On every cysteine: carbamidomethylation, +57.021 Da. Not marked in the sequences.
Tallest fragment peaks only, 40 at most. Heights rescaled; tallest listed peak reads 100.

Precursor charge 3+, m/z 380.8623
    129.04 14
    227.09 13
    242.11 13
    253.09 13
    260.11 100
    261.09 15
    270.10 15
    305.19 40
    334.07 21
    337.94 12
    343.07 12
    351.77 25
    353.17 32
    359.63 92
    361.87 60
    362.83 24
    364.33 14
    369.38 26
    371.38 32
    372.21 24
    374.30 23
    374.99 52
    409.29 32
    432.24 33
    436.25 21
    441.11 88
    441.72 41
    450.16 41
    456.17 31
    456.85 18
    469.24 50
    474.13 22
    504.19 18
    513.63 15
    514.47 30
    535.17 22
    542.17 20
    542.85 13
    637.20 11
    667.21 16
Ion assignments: 129.04 is y1-H2O, 242.11 is a2 or y2-H2O, 253.09 is b2-NH3 or y4²⁺, 260.11 is y2, 270.10 is b2, 334.07 is y5²⁺, 436.25 is y7²⁺, 441.11 is b7²⁺, 474.13 is b4, 504.19 is y4, 514.47 is y8²⁺, 637.20 is b5, 667.21 is y5
Matches: {"LRGM(ox)YEDLK": "99%"}
Mods: oxidation on M4 | Molecular formula: C49H81N13O16S | Mass error: +0.5 ppm | Explained intensity: 32% | Backbone bonds with an ion: 5 of 8 | Measured neutral mass: 1139.565 Da | Peptide ends: one end was not made by the enzyme | Order taken from the database: G3-M4, E6-D7, L8-K9

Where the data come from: Conditions of this sample: run type: standard; material: synthetic tryptic peptide pool. Measured on Orbitrap Fusion ETD (CID). Low-resolution MS/MS; allow 0.5 m/z on fragment masses. Sample: chemically synthesised peptides.